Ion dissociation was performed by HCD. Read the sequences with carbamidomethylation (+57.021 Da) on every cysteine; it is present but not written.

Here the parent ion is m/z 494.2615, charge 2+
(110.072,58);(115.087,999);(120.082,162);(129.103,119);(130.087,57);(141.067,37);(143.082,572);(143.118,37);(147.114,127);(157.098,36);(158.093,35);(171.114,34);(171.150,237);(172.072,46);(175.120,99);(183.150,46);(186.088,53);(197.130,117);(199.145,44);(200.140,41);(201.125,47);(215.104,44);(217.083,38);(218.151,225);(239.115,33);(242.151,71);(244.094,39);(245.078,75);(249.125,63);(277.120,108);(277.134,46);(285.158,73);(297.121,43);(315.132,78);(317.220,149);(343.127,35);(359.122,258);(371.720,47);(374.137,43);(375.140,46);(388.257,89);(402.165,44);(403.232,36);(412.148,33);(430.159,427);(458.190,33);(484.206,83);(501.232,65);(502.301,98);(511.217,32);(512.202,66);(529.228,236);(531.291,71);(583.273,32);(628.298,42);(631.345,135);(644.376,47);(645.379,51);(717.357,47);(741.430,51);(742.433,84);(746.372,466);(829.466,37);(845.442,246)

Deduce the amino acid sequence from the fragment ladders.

The 2+ precursor ion, m/z 494.2615, has neutral mass 986.508 Da.

y ladder, starting at 19.018 for water plus a proton, read from the C-terminus:
y1 147.114: +128.096 = K
y2 218.151: +71.037 = A
y3 317.220: +99.069 = V
y4 388.257: +71.037 = A
y5 502.301: +114.044 = N
y6 631.345: +129.044 = E
y7 746.372: +115.027 = D
y8 845.442: +99.070 = V
What is left from the last y ion to MH+: 142.07 = maybe A + A

b series (read from the N-terminus; start 1.007, a proton):
b 143.082: +142.075 = maybe A + A
b 242.151: +99.069 = V

Partial sequence: [142.075 Da]VDENAVAK.

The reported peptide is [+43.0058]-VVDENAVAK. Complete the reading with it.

Gap 142.075 -> [+43.0058]-V (142.074)
Its calculated mass is 986.503 Da, and the precursor gives 986.508.

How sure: near certain, 99%
Fragment ions:
- y1, 147.114
- y2, 218.151
- y3, 317.220
- y4, 388.257
- y5, 502.301
- y6, 631.345
- y7, 746.372
- y8, 845.442
- b1, 143.082
- b2, 242.151
- y1-18, 129.103
- y1-17, 130.087
- y2-18, 200.140
- y2-17, 201.125
- a1, 115.087
- int. AV-28, 143.118
- int. NA-28, 158.093
- int. AV, 171.114
- int. NA, 186.088
- int. VD, 215.104
- int. DE-28, 217.083
- int. EN, 244.094
- int. DE, 245.078
- int. NAV, 285.158
- int. ENA-18, 297.121
- int. ENA, 315.132
- int. DEN, 359.122
- int. DENA, 430.159
- int. VDEN, 458.190